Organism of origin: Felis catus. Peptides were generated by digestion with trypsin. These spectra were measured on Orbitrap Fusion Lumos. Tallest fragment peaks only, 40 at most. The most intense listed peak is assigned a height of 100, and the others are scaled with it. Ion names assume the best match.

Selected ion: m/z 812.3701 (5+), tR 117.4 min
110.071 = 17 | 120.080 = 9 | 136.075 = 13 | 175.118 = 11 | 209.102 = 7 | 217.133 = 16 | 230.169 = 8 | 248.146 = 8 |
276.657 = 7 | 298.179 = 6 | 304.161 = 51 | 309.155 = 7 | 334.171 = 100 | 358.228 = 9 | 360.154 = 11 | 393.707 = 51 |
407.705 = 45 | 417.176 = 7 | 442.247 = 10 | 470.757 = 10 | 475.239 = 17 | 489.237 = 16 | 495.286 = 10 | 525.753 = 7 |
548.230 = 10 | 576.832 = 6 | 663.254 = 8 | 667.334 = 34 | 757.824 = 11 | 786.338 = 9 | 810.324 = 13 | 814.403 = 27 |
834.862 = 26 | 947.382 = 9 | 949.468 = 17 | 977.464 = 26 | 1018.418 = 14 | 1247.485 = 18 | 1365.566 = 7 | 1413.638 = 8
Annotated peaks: 175.118 -> y1 +R; 304.161 -> y2 +E; 548.230 -> y4 +ED; 663.254 -> y5 +D; 810.324 -> y6 +F; 947.382 -> y7 +H; 1018.418 -> y8 +A; 1247.485 -> y11 +GGD; 757.824 -> y14²⁺ +PGL; 786.338 -> y15²⁺ +G; 834.862 -> y16²⁺ +P; 358.228 -> b2 +[TMT6plex]-GA; 495.286 -> b3 +H; 248.146 -> b3²⁺; 276.657 -> b4²⁺ +G; 667.334 -> b5 +D; 334.171 -> b5²⁺; 814.403 -> b6 +F; 407.705 -> b6²⁺; 977.464 -> b7 +Y; 489.237 -> b7²⁺; 949.468 -> a7; 209.102 -> int. AH; 309.155 -> int. PGPG; 360.154 -> int. PFD; 417.176 -> int. PFDG; 110.071 -> immonium H; 120.080 -> immonium F; 136.075 -> immonium Y; 230.169 -> tag ion
Match: [TMT6plex]-GAHGDFYPFDGPGGTLAHAYEPGPGLGGDAHFDEDER
Match confidence: 90%
Other candidates: none close
Modifications: a TMT 6/10/11-plex tag on the N-terminus; Elemental formula: C178[13C]4H250N47[15N]O59; Monoisotopic mass: 4056.8142 Da; Error: -0.0 ppm; Protein match: Matrilysin (MMP7, P55032); Residues: 156-192; Organism: Felis catus; Residues whose order the peaks leave open: G1-A2, P8-E21, P24-L26, G27-D29, E34-D35